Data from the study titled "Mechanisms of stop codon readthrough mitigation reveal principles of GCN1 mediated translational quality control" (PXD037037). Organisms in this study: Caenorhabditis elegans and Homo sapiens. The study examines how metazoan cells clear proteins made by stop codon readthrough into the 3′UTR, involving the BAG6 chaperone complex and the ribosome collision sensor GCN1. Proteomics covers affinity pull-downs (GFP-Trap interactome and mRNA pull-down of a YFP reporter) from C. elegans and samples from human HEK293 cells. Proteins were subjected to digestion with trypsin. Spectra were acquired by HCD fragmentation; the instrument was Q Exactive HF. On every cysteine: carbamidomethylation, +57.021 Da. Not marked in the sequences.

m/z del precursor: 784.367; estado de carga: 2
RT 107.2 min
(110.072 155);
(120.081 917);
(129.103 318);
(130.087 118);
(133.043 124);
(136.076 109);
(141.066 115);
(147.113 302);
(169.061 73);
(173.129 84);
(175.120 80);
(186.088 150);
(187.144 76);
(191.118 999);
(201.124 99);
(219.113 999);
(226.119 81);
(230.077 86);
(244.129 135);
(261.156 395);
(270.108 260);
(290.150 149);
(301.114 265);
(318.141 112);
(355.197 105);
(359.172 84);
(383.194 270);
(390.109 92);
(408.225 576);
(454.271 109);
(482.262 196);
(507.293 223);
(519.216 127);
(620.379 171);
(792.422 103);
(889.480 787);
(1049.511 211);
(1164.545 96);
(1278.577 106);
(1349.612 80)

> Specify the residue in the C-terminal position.
It is lysine (K).

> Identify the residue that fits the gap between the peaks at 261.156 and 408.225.
Peak-to-peak difference 147.069; matches phenylalanine (F), residue mass 147.068.

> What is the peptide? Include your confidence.
AFANDCPGDLVFNK
Reliability: 99%

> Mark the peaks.
a2 (191.118), b2 (219.113), imm(F) (120.081), y8 (889.480), y3 (408.225), y2 (261.156), y1-H2O (129.103), y1 (147.113), int(PGDL) (383.194), int(AND) (301.114), int(PGD) (270.108), y4 (507.293), y9 (1049.511), int(PGDLV) (482.262), y5 (620.379), int(AN) (186.088), b3 (290.150), y2-NH3 (244.129), b5 (519.216), imm(C(cam)) (133.043), y1-NH3 (130.087), y11 (1278.577), y7 (792.422), y10 (1164.545), int(NDC) (390.109), int(ND) (230.077), y12 (1349.612)

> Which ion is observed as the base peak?
The ion observed at m/z 191.118 is a2. It represents the first 2 residues (AF), charge 1+, minus CO.